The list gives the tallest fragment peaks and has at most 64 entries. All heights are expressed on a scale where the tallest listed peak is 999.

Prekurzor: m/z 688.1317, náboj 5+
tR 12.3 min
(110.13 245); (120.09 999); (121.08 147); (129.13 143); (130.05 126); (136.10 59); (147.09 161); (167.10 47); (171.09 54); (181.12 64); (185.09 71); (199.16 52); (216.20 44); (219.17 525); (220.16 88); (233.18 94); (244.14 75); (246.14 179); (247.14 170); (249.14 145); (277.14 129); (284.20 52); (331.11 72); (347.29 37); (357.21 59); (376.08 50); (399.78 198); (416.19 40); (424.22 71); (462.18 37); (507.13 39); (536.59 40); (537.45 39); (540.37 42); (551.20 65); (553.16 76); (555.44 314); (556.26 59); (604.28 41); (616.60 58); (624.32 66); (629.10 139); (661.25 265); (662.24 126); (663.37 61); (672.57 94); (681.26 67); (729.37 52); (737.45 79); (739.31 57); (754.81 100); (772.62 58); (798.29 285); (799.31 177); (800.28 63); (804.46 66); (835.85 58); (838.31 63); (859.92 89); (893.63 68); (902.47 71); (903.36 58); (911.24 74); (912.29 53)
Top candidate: VFEMSQDKNLYHNLC(cam)TSLFPTIHGNDEVK
How sure: very high
Close rivals: none found
Mods: carbamidomethylation on C15
Formula: C151H230N40O48S2
Explained intensity: 56%
Order not fixed by the main ion series: V1-E3, S5-L18, P20-I22, N25-E27
What each peak is:
ion	m/z
y1	147.09
y2	246.14
y5	604.28
y6	661.25
y6++	331.11
y7	798.29
y7++	399.78
y10++	555.44
y11++	629.10
b3	376.08
b4	507.13
y1-H2O	129.13
y3-H2O	357.21
a2	219.17
imm H	110.13
imm F	120.09
imm Y	136.10
y6 isotope	662.24
y7 isotope	799.31

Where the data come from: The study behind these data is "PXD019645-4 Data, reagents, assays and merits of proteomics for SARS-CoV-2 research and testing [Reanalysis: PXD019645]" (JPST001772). Cleavage enzyme: trypsin. Note that the instrument was Orbitrap Fusion Lumos. Expect fragment mass errors of up to 0.5 m/z.